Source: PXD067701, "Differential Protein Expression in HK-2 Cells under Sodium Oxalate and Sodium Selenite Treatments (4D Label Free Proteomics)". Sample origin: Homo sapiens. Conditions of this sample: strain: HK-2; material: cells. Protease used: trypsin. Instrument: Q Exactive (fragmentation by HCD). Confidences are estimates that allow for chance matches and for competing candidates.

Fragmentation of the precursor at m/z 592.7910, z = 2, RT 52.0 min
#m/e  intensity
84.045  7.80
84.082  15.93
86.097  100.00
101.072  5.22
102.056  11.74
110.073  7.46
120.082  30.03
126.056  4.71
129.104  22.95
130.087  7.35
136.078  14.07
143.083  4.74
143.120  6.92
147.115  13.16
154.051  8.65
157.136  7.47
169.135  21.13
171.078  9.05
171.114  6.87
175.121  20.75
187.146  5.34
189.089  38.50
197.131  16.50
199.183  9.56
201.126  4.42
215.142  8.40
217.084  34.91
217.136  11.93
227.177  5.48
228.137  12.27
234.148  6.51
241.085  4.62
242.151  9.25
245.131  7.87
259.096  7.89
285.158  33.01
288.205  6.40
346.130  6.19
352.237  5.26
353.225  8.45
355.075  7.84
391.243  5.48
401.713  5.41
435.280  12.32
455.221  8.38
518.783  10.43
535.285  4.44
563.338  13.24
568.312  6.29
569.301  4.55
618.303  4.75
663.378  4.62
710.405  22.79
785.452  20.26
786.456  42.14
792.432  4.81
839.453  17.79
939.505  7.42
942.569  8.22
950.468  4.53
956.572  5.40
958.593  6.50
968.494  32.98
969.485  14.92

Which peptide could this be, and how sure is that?
SEEEFQFLR (high, 99%)

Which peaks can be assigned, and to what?
mz,ion
84.05,Imm-E-18
86.10,Imm-L/I
101.07,Imm-Q
102.06,Imm-E
120.08,Imm-F
175.12,y1
189.09,a2
217.08,b2
288.21,y2
346.13,b3
435.28,y3
563.34,y4
710.41,y5
839.45,y6
968.49,y7

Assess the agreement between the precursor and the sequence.
The m/z should be 592.7828 in theory, so the error is +13.9 ppm.

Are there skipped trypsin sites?
No missed cleavages.